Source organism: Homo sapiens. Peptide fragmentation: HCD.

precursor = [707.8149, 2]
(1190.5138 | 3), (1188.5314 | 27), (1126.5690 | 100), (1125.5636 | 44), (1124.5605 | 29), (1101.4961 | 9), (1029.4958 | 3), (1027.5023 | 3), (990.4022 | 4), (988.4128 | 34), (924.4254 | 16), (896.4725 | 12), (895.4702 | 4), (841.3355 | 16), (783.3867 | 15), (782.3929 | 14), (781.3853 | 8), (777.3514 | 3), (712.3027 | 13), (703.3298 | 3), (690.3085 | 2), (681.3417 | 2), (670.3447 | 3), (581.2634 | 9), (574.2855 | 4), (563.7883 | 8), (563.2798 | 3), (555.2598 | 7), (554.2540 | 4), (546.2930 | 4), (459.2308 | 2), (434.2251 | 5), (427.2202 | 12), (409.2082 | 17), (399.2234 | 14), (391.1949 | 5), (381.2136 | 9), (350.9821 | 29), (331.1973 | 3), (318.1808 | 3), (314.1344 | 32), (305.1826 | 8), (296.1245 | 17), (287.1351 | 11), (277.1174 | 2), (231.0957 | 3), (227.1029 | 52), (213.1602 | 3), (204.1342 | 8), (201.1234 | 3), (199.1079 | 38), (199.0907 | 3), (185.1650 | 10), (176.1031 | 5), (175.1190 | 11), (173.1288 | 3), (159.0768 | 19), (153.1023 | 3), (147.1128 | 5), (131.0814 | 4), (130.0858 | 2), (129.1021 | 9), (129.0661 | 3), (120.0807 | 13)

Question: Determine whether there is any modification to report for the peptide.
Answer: Yes. Present: oxidation on M8.

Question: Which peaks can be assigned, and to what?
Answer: y1 147.1128, y2 204.1342, y3 305.1826, y4 434.2251, y5 581.2634, y6 712.3027, y8 988.4128, y9 1101.4961, y10 1188.5314, b2 227.1029, b3 314.1344, b4 427.2202, b5 574.2855, b6 703.3298, y1-H2O 129.1021, y1-NH3 130.0858, b3-H2O 296.1245, b4-H2O 409.2082, a2 199.1079, a4 399.2234, a5 546.2930, int(TG-CO) 131.0814, int(TG) 159.0768, int(SI-CO) 173.1288, int(SI) 201.1234, int(ET) 231.0957, int(FE) 277.1174, imm F 120.0807

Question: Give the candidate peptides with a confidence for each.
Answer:
1) PESIFEMM[+15.9949]ETGK (fairly high)

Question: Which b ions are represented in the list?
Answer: b2, b3, b4, b5 and b6.